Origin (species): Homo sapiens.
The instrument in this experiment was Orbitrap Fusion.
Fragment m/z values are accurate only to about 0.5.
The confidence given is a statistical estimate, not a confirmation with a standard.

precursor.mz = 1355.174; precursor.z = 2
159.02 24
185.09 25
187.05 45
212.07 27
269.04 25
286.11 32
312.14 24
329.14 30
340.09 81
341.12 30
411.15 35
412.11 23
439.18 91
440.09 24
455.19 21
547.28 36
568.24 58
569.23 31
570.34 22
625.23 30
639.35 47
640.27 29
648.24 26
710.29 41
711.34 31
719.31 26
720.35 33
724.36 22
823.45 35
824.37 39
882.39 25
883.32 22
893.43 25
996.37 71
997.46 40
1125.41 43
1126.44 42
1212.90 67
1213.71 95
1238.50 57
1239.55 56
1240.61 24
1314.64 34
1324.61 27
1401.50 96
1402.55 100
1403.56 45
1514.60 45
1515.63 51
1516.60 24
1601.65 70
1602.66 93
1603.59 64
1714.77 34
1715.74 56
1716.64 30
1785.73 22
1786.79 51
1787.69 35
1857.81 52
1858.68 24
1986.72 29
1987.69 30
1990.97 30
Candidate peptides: {"SVVPGGGAVEAALSIYLENYATSMGSR[Label:13C(6)15N(4)]": "99%"}
Mods: a heavy SILAC label on R27
Theoretical neutral mass: 2708.3355 Da
Share of listed intensity explained: 42%
Backbone bonds with an ion: 18 of 26
From protein: T-complex protein 1 subunit alpha (TCP1, P17987)
Taxon: Homo sapiens
Ions assigned: 1402.55 -> y12 isotope; 1401.50 -> y12; 996.37 -> y9; 1601.65 -> y14; 1238.50 -> y11; 1239.55 -> y11 isotope; 1515.63 -> y13 isotope; 187.05 -> b2; 1514.60 -> y13; 1125.41 -> y10; 997.46 -> y9 isotope; 547.28 -> y5; 1714.77 -> y15; 286.11 -> b3; 329.14 -> y3; 625.23 -> b8; 1990.97 -> b20; 719.31 -> y7; 648.24 -> y6; 893.43 -> y16++; 882.39 -> y8; 269.04 -> b3-NH3; 185.09 -> y1; 312.14 -> y3-NH3; 159.02 -> a2; 724.36 -> b9; 1785.73 -> y16